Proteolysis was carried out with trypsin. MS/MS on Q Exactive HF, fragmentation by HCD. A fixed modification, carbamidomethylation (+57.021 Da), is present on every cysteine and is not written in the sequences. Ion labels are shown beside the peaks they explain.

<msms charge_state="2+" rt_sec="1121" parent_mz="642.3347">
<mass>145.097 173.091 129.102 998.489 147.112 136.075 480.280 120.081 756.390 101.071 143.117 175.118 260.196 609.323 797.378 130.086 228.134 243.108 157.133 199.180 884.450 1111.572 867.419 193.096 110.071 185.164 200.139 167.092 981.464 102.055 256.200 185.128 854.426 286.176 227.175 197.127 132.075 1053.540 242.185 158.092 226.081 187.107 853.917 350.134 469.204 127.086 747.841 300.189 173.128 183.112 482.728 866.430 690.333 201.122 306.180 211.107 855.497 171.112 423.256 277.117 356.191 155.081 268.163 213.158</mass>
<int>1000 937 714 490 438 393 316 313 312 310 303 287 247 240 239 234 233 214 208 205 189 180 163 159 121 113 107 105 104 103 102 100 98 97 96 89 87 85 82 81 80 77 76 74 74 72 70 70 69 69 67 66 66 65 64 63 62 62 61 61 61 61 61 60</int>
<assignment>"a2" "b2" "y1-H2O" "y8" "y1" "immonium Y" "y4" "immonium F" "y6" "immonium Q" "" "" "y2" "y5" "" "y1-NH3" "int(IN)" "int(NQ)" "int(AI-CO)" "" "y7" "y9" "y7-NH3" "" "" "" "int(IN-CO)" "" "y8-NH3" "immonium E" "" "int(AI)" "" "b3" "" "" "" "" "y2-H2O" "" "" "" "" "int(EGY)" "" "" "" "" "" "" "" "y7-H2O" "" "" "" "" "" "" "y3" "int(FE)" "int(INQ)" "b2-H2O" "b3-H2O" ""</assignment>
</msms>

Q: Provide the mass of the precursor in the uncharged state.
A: 1282.655 Da, which is the difference m/z − 1.00728 multiplied by 2.

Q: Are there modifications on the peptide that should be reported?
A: None to report.

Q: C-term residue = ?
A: Lysine (K)

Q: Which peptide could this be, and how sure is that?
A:
1) TAINQFEGYIK (0.99)

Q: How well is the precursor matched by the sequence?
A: theoretical_mz=642.3352; error=-0.7 ppm.